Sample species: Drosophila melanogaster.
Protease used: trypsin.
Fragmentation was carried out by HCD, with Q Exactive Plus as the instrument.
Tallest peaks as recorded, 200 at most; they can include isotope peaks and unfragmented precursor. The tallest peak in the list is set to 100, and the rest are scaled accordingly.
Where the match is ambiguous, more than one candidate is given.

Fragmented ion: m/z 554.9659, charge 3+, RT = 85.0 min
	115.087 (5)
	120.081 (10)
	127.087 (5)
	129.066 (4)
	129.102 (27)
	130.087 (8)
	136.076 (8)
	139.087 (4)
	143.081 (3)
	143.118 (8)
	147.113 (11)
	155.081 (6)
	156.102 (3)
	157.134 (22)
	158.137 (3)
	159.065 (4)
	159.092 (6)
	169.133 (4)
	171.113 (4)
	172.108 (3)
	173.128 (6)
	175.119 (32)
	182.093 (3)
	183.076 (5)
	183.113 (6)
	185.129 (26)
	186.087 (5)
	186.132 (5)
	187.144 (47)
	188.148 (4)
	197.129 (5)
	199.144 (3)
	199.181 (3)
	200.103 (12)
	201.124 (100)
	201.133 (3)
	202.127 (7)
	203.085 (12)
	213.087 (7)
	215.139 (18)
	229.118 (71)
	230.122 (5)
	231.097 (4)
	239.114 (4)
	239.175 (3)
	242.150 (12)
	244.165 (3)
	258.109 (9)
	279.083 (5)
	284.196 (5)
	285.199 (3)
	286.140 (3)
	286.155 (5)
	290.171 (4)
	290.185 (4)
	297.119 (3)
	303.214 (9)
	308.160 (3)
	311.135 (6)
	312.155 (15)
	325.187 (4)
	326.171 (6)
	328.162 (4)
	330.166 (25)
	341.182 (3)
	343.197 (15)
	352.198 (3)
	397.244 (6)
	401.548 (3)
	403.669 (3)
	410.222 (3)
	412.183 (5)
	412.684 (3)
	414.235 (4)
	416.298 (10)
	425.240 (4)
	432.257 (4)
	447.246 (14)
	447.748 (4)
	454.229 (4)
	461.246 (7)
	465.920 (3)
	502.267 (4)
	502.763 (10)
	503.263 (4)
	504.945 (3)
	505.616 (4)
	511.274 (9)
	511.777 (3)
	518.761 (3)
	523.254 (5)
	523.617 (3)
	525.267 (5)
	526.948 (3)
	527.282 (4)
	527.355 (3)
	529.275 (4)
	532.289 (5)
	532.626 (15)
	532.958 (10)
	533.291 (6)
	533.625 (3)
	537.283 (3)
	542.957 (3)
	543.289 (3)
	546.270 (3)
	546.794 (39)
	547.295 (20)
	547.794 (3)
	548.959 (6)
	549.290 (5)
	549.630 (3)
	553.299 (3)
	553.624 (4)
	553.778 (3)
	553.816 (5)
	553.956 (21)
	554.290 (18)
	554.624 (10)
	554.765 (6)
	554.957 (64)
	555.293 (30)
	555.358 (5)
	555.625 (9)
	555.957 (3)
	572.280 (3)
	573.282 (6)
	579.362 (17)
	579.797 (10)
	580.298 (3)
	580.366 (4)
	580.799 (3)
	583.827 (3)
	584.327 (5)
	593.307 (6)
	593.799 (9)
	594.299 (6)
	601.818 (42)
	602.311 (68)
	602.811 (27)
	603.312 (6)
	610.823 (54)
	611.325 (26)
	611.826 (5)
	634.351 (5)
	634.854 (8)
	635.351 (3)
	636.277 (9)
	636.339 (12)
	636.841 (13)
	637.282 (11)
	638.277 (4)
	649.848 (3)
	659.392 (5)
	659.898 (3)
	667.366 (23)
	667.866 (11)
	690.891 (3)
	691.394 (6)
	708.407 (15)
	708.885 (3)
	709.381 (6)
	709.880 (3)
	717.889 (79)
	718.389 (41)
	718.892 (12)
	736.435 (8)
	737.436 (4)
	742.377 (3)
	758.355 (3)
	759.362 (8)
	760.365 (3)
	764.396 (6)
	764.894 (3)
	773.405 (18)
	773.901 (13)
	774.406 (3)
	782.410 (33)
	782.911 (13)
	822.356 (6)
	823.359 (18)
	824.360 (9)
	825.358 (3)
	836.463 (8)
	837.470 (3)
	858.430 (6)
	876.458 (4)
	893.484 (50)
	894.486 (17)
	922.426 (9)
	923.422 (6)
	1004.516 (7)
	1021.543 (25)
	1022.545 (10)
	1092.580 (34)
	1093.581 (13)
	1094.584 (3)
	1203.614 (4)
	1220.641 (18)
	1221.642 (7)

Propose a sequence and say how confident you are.
  VETIQAQGQEYIKR	0.99

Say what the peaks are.
y1 +R = 175.119, y2 +K = 303.214, y3 +I = 416.298, y4 +Y = 579.362, y4++ = 290.185, y5 +E = 708.407, y6 +Q = 836.463, y7 +G = 893.484, y7++ = 447.246, y8 +Q = 1021.543, y8++ = 511.274, y9 +A = 1092.580, y9++ = 546.794, y10 +Q = 1220.641, y10++ = 610.823, y11++ +I = 667.366, y12++ +T = 717.889, y13++ +E = 782.410, b2 +VE = 229.118, b3 +T = 330.166, y6-NH3++ = 410.222, y7-NH3 = 876.458, y8-NH3 = 1004.516, y8-H2O++ = 502.267, y8-NH3++ = 502.763, y10-NH3 = 1203.614, y10-H2O++ = 601.818, y10-NH3++ = 602.311, y12-H2O++ = 708.885, y12-NH3++ = 709.381, y13-H2O++ = 773.405, b3-H2O = 312.155, b4-H2O = 425.240, b5-H2O = 553.299, a2 = 201.124, parent-H2O+++ = 548.959, internal-QA-CO = 172.108, internal-QG = 186.087, internal-TI-CO = 187.144, internal-TI-H2O = 197.129, internal-QA = 200.103, internal-ET-H2O = 213.087, internal-TI = 215.139, internal-ET = 231.097, internal-IQ = 242.150, internal-QE = 258.109, internal-TIQ-H2O = 325.187, internal-QAQ = 328.162, internal-TIQ = 343.197, internal-TIQA = 414.235, Imm-Y = 136.076, internal-TI-CO iso1 = 188.148, a2 iso1 = 202.127, b2 iso1 = 230.122, y7++ iso1 = 447.748, y8-NH3++ iso1 = 503.263, y8++ iso1 = 511.777, y9++ iso1 = 547.295, y9++ iso2 = 547.794, parent-H2O+++ iso1 = 549.290, parent-H2O+++ iso2 = 549.630, y4 iso1 = 580.366, y10-NH3++ iso1 = 602.811, y10-NH3++ iso2 = 603.312, y10++ iso1 = 611.325, y10++ iso2 = 611.826, y11++ iso1 = 667.866, y12-NH3++ iso1 = 709.880, y12++ iso1 = 718.389, y12++ iso2 = 718.892, y13-H2O++ iso1 = 773.901, y13-H2O++ iso2 = 774.406, y13++ iso1 = 782.911, y6 iso1 = 837.470, y7 iso1 = 894.486, y8 iso1 = 1022.545, y9 iso1 = 1093.581, y9 iso2 = 1094.584, y10 iso1 = 1221.642

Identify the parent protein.
Short stop, isoform H (shot, A1Z9J3), residues 7694 to 7707.

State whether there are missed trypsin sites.
The peptide has 1, after K13.

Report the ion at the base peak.
m/z 201.124 is labelled a2, which refers to the first 2 residues (VE), charge 1+, minus CO.